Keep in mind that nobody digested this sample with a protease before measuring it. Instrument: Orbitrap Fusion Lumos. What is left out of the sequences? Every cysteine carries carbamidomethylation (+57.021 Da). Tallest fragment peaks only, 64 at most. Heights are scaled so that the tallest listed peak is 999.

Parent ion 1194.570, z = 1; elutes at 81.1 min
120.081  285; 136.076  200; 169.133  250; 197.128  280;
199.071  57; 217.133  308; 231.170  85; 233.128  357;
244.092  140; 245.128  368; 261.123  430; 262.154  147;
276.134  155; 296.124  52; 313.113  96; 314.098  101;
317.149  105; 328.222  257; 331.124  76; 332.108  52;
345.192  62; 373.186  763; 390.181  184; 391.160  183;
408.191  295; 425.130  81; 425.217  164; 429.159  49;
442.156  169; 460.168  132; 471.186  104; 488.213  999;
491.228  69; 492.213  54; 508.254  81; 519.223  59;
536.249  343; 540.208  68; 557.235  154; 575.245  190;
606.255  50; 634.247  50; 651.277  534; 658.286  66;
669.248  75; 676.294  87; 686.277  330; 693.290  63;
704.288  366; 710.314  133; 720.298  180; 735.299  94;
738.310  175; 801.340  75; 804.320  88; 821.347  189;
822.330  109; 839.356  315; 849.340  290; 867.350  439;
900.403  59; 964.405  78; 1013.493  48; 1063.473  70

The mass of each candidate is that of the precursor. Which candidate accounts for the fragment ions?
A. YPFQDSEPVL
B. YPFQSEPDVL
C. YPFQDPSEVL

A fits best.

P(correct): 99%
Identified fragments:
* 231.170 = y2
* 328.222 = y3
* 261.123 = b2
* 408.191 = b3
* 536.249 = b4
* 651.277 = b5
* 738.310 = b6
* 867.350 = b7
* 964.405 = b8
* 1063.473 = b9
* 1013.493 = y9-H2O
* 634.247 = b5-NH3
* 720.298 = b6-H2O
* 849.340 = b7-H2O
* 233.128 = a2
* 508.254 = a4
* 710.314 = a6
* 839.356 = a7
* 313.113 = internal QDS-H2O
* 314.098 = internal DSE-H2O
* 331.124 = internal QDS
* 332.108 = internal DSE
* 373.186 = internal PFQ
* 391.160 = internal FQD
* 429.159 = internal DSEP
* 460.168 = internal QDSE
* 488.213 = internal PFQD
* 575.245 = internal PFQDS
* 704.288 = internal PFQDSE
* 120.081 = F immonium
* 136.076 = Y immonium